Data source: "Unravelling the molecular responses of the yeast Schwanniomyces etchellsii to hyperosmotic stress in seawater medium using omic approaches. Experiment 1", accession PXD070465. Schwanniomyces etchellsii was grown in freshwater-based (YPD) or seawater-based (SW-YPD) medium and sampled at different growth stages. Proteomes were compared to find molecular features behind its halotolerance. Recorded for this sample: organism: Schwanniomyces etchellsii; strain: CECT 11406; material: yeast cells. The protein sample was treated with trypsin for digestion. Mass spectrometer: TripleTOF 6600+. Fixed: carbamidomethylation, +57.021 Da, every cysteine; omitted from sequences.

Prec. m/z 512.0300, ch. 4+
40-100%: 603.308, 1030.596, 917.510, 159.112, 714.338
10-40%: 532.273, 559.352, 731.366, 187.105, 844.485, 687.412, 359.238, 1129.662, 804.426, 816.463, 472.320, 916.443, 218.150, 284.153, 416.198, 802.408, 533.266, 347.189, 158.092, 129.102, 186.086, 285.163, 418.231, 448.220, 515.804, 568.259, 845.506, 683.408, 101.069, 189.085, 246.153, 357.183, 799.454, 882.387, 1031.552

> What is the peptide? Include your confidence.
SVNFIKDLLVNAQANAEAK
Confidence: near certain

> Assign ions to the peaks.
- y1-H2O, 129.10
- int NA-CO, 158.09
- a2, 159.11
- int NA, 186.09
- b2, 187.11
- y2, 218.15
- y3, 347.19
- y7-H2O(2+), 357.18
- y4, 418.23
- b4, 448.22
- b9(2+), 515.80
- y5, 532.27
- y6, 603.31
- y7-NH3, 714.34
- y7, 731.37
- y15(2+), 799.45
- y8, 802.41
- b7, 804.43
- y9, 916.44
- b8, 917.51
- b9, 1030.60
- b10, 1129.66

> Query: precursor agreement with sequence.
The mass error is -2.2 ppm, as the calculated m/z is 512.0311.

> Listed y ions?
y2, y3, y4, y5, y6, y7, y8, y9 and y15.

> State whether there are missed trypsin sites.
The missed-cleavage count is 1, with no cut after K6.